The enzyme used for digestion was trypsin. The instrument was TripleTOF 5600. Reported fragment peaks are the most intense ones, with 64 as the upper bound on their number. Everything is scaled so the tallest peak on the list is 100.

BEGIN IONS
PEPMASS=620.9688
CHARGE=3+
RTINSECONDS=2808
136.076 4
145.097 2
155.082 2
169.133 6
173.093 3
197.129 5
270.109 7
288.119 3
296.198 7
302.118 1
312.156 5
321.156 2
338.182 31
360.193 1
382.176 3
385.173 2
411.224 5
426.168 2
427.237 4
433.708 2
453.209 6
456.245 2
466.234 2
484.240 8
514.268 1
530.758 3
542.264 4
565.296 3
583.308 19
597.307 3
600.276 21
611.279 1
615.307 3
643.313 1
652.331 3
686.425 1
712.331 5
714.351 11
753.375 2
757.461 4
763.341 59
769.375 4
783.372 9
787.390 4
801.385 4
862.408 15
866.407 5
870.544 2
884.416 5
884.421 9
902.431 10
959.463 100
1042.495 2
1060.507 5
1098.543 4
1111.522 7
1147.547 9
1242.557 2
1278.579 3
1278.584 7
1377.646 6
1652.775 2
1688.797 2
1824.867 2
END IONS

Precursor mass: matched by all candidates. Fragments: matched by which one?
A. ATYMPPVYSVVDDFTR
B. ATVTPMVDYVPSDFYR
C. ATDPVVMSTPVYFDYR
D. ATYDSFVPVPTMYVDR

Result: C, ATDPVVMSTPVYFDYR. Matches among the b and y ions: 2 for A, 4 for B, 23 for C and 2 for D.

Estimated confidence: 99%
Assignments: {"959.463": "y7", "763.341": "y5", "338.182": "y2", "600.276": "y4", "583.308": "b6", "862.408": "y6", "714.351": "b7", "902.431": "b9", "783.372": "b8-H2O", "1147.547": "y9", "484.240": "b5", "1278.584": "y10", "296.198": "int PVV", "270.109": "b3-H2O", "453.209": "y3", "1377.646": "y11", "169.133": "int PV-CO", "312.156": "int DPV", "411.224": "int DPVV", "1060.507": "y8", "884.416": "b9-H2O", "197.129": "int PV", "787.390": "y13^2", "427.237": "int PVVM", "801.385": "b8", "1098.543": "b11", "136.076": "immonium Y", "565.296": "b6-H2O", "382.176": "y5^2", "173.093": "b2", "530.758": "y8^2", "288.119": "b3", "466.234": "b5-H2O", "145.097": "a2", "1688.797": "y14", "155.082": "b2-H2O", "456.245": "a5", "385.173": "b4", "1042.495": "y8-H2O", "321.156": "y2-NH3", "426.168": "int YFD", "360.193": "int PVY", "514.268": "int PVVMS"}